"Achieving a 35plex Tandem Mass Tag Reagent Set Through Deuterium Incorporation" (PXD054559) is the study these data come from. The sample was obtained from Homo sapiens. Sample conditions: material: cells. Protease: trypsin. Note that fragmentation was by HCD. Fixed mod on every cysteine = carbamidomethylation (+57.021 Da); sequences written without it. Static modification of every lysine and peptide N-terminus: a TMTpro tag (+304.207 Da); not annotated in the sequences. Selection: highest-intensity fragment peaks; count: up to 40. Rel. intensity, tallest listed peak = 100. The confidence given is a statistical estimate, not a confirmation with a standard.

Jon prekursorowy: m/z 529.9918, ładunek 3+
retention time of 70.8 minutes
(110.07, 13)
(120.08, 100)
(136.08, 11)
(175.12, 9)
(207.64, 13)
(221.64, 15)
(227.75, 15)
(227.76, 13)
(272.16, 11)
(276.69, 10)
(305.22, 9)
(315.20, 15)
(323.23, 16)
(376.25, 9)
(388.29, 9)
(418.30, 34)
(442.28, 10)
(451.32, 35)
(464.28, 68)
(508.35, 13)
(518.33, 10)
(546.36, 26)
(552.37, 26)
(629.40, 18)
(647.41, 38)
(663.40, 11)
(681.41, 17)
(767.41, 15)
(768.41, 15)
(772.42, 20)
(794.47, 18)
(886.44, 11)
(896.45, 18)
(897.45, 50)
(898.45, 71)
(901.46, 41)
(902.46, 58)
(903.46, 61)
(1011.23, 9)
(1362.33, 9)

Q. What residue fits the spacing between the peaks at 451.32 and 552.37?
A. With a residue mass of 101.05, threonine (T) matches the gap of 101.05.

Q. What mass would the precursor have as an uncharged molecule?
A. Applying (m/z − 1.00728) × 3 yields 1586.954 Da.

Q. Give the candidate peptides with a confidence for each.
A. LQTFLETK
Conf.: almost certain

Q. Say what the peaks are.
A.
120.08: imm F
276.69: y(2)(2+)
305.22: tag ion
418.30: b(1)
451.32: y(1)
546.36: b(2)
552.37: y(2)
629.40: b(3)-H2O
647.41: b(3)
663.40: y(3)-H2O
681.41: y(3)
794.47: b(4)

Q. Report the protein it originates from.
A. Dystonin (DST, Q03001), residues 4278 to 4285.

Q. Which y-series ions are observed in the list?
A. y1, y2 and y3.

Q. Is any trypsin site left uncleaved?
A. Missed cleavages: none.